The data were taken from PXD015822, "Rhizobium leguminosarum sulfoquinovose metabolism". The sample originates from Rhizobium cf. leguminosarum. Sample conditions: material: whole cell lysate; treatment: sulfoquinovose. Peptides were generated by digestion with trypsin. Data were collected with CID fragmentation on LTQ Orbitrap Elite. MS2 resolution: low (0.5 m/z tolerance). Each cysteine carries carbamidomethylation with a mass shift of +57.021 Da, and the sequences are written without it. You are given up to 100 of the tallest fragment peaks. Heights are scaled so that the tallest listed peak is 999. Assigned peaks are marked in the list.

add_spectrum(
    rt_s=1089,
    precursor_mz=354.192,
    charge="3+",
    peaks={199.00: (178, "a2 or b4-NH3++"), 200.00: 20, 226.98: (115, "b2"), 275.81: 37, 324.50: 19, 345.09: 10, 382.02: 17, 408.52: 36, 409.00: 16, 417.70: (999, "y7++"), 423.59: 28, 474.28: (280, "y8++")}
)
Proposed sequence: ILADKETDR, almost certain
Modifications: none
Elemental formula: C44H77N13O17
Calculated mass: 1059.5560 Da
Intensity explained: 90%
Cleavages seen: 2 of 8
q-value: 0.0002
Observed mass: 1059.554 Da
Residues the ladder does not order: A3-R9